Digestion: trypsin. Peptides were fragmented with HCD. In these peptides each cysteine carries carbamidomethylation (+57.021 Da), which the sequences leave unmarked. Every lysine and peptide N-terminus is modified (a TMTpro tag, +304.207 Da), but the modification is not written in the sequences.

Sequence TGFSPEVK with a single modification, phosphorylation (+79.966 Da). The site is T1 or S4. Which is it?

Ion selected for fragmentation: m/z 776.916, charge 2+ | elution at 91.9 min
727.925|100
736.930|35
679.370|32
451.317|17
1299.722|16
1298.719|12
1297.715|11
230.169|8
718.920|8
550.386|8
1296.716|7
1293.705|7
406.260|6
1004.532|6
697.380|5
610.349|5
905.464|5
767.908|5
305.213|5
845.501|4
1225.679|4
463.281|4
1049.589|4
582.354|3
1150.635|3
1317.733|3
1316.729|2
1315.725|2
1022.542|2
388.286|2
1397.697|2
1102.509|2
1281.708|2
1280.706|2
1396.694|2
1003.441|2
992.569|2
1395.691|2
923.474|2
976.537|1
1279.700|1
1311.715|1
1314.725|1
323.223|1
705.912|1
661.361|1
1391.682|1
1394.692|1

The site is S4: TGFS(ph)PEVK. On the basis of b1 at 406.260, b2 at 463.281 and b3 at 610.349, the site that fits is S4, not T1.

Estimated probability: 0.99
Fragment matches: {"727.925": "parent-H3PO4(2+)", "679.370": "b4-H3PO4", "451.317": "y1", "550.386": "y2", "406.260": "b1", "1004.532": "b7-H3PO4", "610.349": "b3", "905.464": "b6-H3PO4", "767.908": "parent-H2O(2+)", "305.213": "tag ion", "845.501": "y5-H3PO4", "463.281": "b2", "1049.589": "y7-H3PO4", "582.354": "a3", "1102.509": "b7", "1003.441": "b6", "992.569": "y6-H3PO4"}